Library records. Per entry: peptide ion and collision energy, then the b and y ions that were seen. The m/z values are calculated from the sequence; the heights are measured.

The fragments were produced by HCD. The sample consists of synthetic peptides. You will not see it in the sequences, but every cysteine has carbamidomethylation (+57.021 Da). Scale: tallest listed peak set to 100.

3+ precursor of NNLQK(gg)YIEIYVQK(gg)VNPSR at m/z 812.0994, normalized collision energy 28
175.119	9	y1
229.093	46	b2
342.177	31	b3
359.204	54	y3
407.730	10	y6^2
470.236	6	b4
471.759	13	y7^2
473.247	62	y4
521.294	27	y8^2
559.285	17	b8^2
572.315	62	y5
602.825	19	y9^2
615.828	15	b9^2
659.367	8	y10^2
697.359	11	b10^2
712.374	10	b5
723.889	11	y11^2
780.431	12	y12^2
814.453	56	y6
861.962	13	y13^2
875.437	15	b6
942.512	100	y7
981.526	8	b14^2
983.031	28	y14^2
988.521	14	b7
1038.547	24	b15^2
1041.580	54	y8
1047.061	22	y15^2
1103.603	15	y16^2
1117.564	30	b8
1204.643	39	y9
1230.648	18	b9
1317.727	8	y10
1393.711	13	b10
1446.770	11	y11
1492.779	6	b11

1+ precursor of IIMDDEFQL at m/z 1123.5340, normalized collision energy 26
227.175	34	b2
260.160	26	y2
358.216	13	b3
407.229	23	y3
473.243	16	b4
588.270	44	b5
717.312	100	b6
864.381	82	b7
897.366	33	y7
992.439	82	b8

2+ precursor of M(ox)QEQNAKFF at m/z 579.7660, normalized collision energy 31
166.086	56	y1
276.101	65	b2
313.155	100	y2
405.144	43	b3
441.250	35	y3
497.227	7	b8^2
512.287	15	y4
533.202	16	b4
626.330	10	y5
647.245	19	b5
718.282	62	b6
754.388	15	y6
846.377	7	b7
883.431	39	y7
993.446	10	b8

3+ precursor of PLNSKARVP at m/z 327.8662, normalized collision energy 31
116.071	26	y1
211.144	16	b2
285.690	5	y5^2
325.187	11	b3
329.206	16	y6^2
371.240	17	y3
384.230	5	b7^2
386.227	25	y7^2
412.219	5	b4
442.277	100	y4
442.769	9	y8^2
570.372	21	y5
657.404	40	y6
771.447	20	y7

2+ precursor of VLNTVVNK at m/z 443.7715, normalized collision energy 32
147.113	10	y1
213.160	40	b2
261.156	54	y2
327.203	4	b3
360.224	49	y3
428.250	5	b4
459.293	18	y4
527.319	2	b5
560.340	26	y5
674.383	100	y6
787.467	29	y7

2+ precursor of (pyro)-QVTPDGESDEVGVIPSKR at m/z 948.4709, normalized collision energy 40
175.119	38	y1
211.108	3	b2
303.214	5	y2
312.155	10	b3
390.246	5	y3
487.299	100	y4
524.235	2	b5
581.257	3	b6
600.383	29	y5
699.451	7	y6
710.299	2	b7
756.473	46	y7
855.541	22	y8
984.584	19	y9
1099.611	10	y10
1186.643	21	y11
1315.685	4	y12
1372.707	12	y13
1487.734	5	y14
1584.786	5	y15

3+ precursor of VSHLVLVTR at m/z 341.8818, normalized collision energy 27
175.119	47	y1
188.121	2	y3^2
244.663	3	y4^2
276.167	68	y2
294.197	2	y5^2
324.167	35	b3
375.235	100	y3
419.269	8	y7^2
437.251	54	b4
462.785	29	y8^2
488.319	71	y4
536.319	41	b5
587.388	40	y5
649.403	11	b6
700.472	56	y6

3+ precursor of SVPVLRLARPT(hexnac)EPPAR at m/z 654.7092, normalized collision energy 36
175.119	77	y1
187.108	22	b2
284.160	7	b3
440.262	100	y4
496.822	19	b9^2
569.304	3	y5
599.315	8	y9^2
652.414	4	b6
655.857	22	y10^2
761.933	45	b12^2
810.459	14	b13^2
839.984	5	y13^2
888.510	36	y14^2
894.504	35	b15^2
970.484	22	y7

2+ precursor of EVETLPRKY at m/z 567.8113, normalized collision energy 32
182.081	11	y1
229.118	19	b2
282.169	2	y4^2
310.176	3	y2
338.711	2	y5^2
358.161	4	b3
389.235	5	y6^2
453.756	15	y7^2
459.209	4	b4
466.277	5	y3
477.274	3	b8^2
503.290	6	y8^2
563.330	100	y4
676.414	28	y5
777.462	59	y6
906.504	76	y7
953.541	2	b8

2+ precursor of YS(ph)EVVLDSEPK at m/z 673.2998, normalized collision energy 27
147.113	3	y1
244.166	46	y2
331.069	10	b2
373.208	4	y3
460.112	5	b3
460.240	32	y4
559.180	12	b4
575.267	43	y5
658.248	3	b5
688.351	78	y6
787.420	100	y7
886.488	44	y8
1015.531	16	y9
1182.529	8	y10

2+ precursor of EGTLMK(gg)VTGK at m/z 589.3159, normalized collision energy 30
147.113	10	y1
187.071	9	b2
204.134	39	y2
288.119	24	b3
305.182	54	y3
389.218	10	y6^2
401.203	4	b4
404.250	43	y4
445.760	16	y7^2
496.284	8	y8^2
524.795	5	y9^2
646.388	79	y5
774.381	3	b6
777.429	100	y6
873.450	3	b7
890.513	29	y7
974.498	2	b8
991.560	7	y8
1048.582	4	y9

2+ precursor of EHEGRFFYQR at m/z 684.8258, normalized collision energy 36
175.119	76	y1
267.109	85	b2
303.178	7	y2
396.151	24	b3
466.241	11	y3
487.254	57	y7^2
533.741	5	b8^2
551.775	6	y8^2
609.274	11	b5
613.309	22	y4
620.305	100	y9^2
760.378	44	y5
903.411	7	b7
1066.474	15	b8
1194.533	20	b9

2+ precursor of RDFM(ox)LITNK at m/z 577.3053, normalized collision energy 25
147.113	33	y1
261.156	39	y2
272.135	5	b2
340.165	4	b5^2
362.203	56	y3
396.707	6	b6^2
447.231	15	b7^2
475.287	12	y4
566.239	5	b4
679.323	30	b5
792.407	100	b6
882.475	5	y7
893.455	51	b7
1007.498	34	b8

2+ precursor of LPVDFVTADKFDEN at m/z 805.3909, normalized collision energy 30
133.061	37	y1
211.144	81	b2
262.103	7	y2
310.213	27	b3
377.130	7	y3
425.239	57	b4
524.199	9	y4
572.308	32	b5
617.329	6	b11^2
652.294	20	y5
671.376	26	b6
674.843	23	b12^2
739.364	11	b13^2
748.849	60	y13^2
767.321	32	y6
772.424	5	b7
838.358	43	y7
843.461	7	b8
939.405	100	y8
1038.474	47	y9
1185.542	29	y10
1300.569	46	y11
1348.678	7	b12
1399.638	27	y12